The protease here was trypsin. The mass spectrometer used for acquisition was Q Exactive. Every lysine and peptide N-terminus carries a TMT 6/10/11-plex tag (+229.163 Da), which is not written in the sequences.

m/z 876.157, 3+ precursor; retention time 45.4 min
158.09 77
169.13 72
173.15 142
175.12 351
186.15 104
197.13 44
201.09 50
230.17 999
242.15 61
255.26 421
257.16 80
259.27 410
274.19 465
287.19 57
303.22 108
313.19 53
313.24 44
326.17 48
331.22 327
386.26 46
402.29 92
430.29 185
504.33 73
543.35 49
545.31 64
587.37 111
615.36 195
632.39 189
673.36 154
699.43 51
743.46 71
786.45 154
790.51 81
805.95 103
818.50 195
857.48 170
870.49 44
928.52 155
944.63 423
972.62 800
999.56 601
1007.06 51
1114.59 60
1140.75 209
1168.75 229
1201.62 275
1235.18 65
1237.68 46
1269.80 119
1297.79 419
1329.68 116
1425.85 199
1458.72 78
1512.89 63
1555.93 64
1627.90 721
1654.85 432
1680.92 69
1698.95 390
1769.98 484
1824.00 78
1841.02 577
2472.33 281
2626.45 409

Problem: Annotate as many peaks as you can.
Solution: 175.12 y1 +R, 274.19 y2 +V, 545.31 y5 +AAE, 673.36 y6 +Q, 786.45 y7 +I, 857.48 y8 +A, 928.52 y9 +A, 999.56 y10 +A, 1114.59 y11 +D, 1201.62 y12 +S, 1329.68 y13 +Q, 1458.72 y14 +E, 1654.85 y16 +PV, 331.22 b1 +T, 430.29 b2 +V, 615.36 b4 +GQ, 972.62 b5 +K, 1168.75 b7 +PV, 1297.79 b8 +E, 1425.85 b9 +Q, 1627.90 b11 +SD, 1698.95 b12 +A, 1769.98 b13 +A, 1841.02 b14 +A, 158.09 y1-17, 257.16 y2-17, 805.95 b11-17^2+, 1680.92 b12-18, 1824.00 b14-17, 303.22 a1, 402.29 a2, 587.37 a4, 944.63 a5, 1140.75 a7, 1269.80 a8, 870.49 precursor-17^3+, 2626.45 precursor, 169.13 internal-PV-28, 197.13 internal-PV, 201.09 internal-AE, 242.15 internal-IQ, 313.19 internal-AIQ, 326.17 internal-PVE, 543.35 internal-GQK, 230.17 intact tag

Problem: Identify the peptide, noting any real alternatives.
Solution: TVGQKPVEQSDAAAIQAAEVR [very high, 99%]

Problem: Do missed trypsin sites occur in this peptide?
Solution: No site was missed.

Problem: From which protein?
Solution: SMP domain-containing protein (KIW84_065611, A0A9D4WDI4, Pisum sativum), residues 143 to 163.

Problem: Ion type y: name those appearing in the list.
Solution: y1, y2, y5, y6, y7, y8, y9, y10, y11, y12, y13, y14 and y16.